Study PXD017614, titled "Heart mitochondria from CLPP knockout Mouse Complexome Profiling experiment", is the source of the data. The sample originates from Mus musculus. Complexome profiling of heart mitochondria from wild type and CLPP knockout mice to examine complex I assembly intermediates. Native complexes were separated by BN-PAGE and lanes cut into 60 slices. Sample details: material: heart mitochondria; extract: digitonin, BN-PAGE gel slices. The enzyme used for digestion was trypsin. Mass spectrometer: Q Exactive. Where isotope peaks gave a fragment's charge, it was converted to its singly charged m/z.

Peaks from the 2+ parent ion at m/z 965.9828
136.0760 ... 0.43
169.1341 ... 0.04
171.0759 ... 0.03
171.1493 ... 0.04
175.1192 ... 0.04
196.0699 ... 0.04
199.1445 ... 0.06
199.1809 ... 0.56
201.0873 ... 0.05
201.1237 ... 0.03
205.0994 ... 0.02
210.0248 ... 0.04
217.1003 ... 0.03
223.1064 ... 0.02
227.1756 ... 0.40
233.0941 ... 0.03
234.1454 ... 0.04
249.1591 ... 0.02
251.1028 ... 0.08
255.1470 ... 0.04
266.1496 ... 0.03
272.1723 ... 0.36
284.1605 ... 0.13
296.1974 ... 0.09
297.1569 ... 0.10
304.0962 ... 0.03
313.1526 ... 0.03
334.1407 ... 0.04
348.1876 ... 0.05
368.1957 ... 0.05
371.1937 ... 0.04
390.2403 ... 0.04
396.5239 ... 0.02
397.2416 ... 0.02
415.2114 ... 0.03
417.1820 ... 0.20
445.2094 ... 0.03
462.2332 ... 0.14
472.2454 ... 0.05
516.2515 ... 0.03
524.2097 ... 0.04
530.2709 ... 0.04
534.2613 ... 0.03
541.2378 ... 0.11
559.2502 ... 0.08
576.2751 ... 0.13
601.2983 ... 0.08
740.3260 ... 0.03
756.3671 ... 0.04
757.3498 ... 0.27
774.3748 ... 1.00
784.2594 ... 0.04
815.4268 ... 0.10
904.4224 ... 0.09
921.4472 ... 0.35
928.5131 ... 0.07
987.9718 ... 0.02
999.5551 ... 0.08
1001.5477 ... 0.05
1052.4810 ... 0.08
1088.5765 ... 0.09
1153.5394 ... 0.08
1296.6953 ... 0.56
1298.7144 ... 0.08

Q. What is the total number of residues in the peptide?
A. Peptide length = 17 residues.

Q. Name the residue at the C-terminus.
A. Lysine, written K.

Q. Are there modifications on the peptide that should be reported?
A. Negative.

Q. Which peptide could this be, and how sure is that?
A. LIYSTSLTMFPTNNNSK, 0.99

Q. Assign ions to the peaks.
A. y7 (774.3748) | a2 (199.1809) | imm. Y (136.0760) | b2 (227.1756) | y8 (921.4472) | y7-NH3 (757.3498) | y4 (462.2332) | y5 (576.2751) | PTNNN internal (541.2378) | y8-NH3 (904.4224) | y10 (1153.5394) | YS internal (251.1028) | y5-NH3 (559.2502) | y9 (1052.4810) | y3 (348.1876) | b3 (390.2403) | y7-H2O (756.3671) | y2 (234.1454) | TM internal (233.0941) | y4-NH3 (445.2094) | PTN internal (313.1526) | SL internal (201.1237) | YS-CO internal (223.1064) | TM-CO internal (205.0994)

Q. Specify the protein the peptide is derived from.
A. NADH-ubiquinone oxidoreductase chain 2 (mt-Nd2, P03893), residues 296 to 312 (shared; other genes: 1).

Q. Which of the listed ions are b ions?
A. b2 and b3.

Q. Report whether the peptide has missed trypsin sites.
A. No site was missed.

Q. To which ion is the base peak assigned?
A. m/z 774.3748 represents y7, namely the last 7 residues (PTNNNSK), charge 1+.